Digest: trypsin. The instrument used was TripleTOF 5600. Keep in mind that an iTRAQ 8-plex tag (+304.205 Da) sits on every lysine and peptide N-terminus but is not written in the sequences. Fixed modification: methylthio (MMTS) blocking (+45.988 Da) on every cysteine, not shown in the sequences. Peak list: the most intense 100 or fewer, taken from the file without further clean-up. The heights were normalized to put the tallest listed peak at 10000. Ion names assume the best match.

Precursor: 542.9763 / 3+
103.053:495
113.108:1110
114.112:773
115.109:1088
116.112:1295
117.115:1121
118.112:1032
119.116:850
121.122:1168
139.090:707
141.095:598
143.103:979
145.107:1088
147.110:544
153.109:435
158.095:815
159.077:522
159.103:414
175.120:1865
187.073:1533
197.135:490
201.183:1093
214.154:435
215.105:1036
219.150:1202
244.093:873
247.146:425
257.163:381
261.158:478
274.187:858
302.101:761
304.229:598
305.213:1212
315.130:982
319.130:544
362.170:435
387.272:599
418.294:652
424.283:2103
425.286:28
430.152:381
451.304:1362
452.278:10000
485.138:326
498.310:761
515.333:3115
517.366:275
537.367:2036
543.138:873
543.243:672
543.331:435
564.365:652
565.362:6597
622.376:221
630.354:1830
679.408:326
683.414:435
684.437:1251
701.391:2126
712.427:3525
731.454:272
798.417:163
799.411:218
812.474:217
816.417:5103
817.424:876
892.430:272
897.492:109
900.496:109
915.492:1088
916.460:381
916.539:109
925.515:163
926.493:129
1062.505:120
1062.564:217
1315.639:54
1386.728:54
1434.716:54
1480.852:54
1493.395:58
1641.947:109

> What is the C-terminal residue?
It is arginine (R).

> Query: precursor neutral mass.
1625.907 Da, obtained as 3 × (m/z − 1.00728).

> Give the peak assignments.
175.120 → y(1) +R
274.187 → y(2) +V
387.272 → y(3) +I
515.333 → y(4) +Q
630.354 → y(5) +D
701.391 → y(6) +A
816.417 → y(7) +D
915.492 → y(8) +V
1062.564 → y(9) +F
452.278 → b(1) +F
565.362 → b(2) +L
712.427 → b(3) +F
158.095 → y(1)-NH3
257.163 → y(2)-NH3
498.310 → y(4)-NH3
798.417 → y(7)-H2O
897.492 → y(8)-H2O
424.283 → a(1)
537.367 → a(2)
684.437 → a(3)
159.077 → internal-DA-CO
187.073 → internal-DA
244.093 → internal-DQ
261.158 → internal-LF
315.130 → internal-ADQ
362.170 → internal-FVD
305.213 → whole tag
113.108 → reporter
114.112 → reporter
115.109 → reporter
116.112 → reporter
117.115 → reporter
118.112 → reporter
119.116 → reporter
121.122 → reporter
425.286 → a(1) M+1
817.424 → y(7) M+1

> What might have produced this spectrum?
FLFVDADQIVR - 99%

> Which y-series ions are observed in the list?
y1, y2, y3, y4, y5, y6, y7, y8 and y9.

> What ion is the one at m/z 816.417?
m/z 816.417 is assigned as y(7), that is, the last 7 residues (DADQIVR), charge 1+.

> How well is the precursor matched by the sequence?
By calculation the m/z is 542.9767, which means an error of -0.8 ppm.

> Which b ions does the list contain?
b1, b2 and b3.